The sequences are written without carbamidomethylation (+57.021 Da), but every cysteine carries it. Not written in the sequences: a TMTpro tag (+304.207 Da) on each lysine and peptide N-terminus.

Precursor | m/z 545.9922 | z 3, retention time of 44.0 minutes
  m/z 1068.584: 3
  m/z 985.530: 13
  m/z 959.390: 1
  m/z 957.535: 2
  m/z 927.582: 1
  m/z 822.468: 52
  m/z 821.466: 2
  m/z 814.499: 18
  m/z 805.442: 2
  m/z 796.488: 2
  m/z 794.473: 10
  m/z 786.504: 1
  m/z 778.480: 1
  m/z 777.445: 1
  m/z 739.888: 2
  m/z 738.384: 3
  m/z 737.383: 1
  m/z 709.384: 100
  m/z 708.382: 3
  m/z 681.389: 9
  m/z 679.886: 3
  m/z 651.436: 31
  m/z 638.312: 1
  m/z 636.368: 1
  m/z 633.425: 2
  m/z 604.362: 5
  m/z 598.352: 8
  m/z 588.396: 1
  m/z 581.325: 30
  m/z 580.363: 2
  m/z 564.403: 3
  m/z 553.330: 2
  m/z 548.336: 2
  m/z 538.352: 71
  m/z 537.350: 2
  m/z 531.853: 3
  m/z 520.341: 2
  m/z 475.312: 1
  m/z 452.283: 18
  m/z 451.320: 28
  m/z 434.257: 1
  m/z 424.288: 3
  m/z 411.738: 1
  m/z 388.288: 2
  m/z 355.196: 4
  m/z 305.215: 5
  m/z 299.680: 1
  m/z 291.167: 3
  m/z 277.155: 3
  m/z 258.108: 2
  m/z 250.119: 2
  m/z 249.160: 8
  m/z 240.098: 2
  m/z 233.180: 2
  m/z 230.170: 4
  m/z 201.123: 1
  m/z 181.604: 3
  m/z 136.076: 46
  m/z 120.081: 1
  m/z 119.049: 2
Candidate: FEQIYLSK, 0.99
Modifications: only the fixed ones; Formula: C65[13C]14H124N12[15N]4O20; Mass error: +1.1 ppm; Cleavages seen: 7 of 7; Organism: Mus musculus; Order not fixed by the main ion series: none
Peak labels: 451.320 y1; 538.352 y2; 651.436 y3; 814.499 y4; 927.582 y5; 452.283 b1; 581.325 b2; 709.384 b3; 822.468 b4; 985.530 b5; 520.341 y2-H2O; 633.425 y3-H2O; 796.488 y4-H2O; 805.442 b4-NH3; 424.288 a1; 553.330 a2; 681.389 a3; 794.473 a4; 957.535 a5; 201.123 internal-LS; 240.098 internal-EQ-H2O; 249.160 internal-IY-CO; 258.108 internal-EQ; 277.155 internal-IY; 120.081 Imm-F; 136.076 Imm-Y; 305.215 cleaved tag

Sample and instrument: The sample material stems from Mus musculus. The sample: multiplex: pooled TMTpro-16plex channels of mixed experimental conditions. Proteins were cut into peptides with trypsin. Peptides were fragmented with HCD and the spectra were recorded on Orbitrap Eclipse.